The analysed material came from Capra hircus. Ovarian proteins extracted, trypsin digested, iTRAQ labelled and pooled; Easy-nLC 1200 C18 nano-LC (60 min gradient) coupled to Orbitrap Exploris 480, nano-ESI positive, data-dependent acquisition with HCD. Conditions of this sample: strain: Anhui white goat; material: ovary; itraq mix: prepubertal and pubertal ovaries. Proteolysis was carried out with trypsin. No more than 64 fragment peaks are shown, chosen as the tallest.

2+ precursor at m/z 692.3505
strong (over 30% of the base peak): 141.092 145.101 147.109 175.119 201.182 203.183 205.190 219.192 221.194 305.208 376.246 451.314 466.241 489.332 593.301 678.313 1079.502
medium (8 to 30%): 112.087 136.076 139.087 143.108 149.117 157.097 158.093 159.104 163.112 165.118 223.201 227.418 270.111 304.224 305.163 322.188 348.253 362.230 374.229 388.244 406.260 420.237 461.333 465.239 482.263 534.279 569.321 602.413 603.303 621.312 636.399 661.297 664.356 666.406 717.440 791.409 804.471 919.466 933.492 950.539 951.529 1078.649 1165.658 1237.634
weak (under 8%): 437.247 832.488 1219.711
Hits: {"[iTRAQ8plex]-C[Carbamidomethyl]QLPDGSFR": "very high"}
Elemental formula: C52[13C]7H94N17[15N]O18S | Monoisotopic mass: 1382.6919 Da | Error: -4.0 ppm | Intensity explained: 22% | Cleavages seen: 6 of 8 | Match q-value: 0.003 | Order not fixed by the main ion series: P4-D5, G6-S7
Ion assignments: 112.087 is imm(R-NH3); 158.093 is y1-NH3; 175.119 is y1; 270.111 is int. PDG; 305.163 is y2-NH3; 322.188 is y2; 437.247 is a1; 465.239 is b1; 466.241 is y4; 593.301 is b2; 661.297 is y6-NH3; 678.313 is y6; 791.409 is y7; 919.466 is y8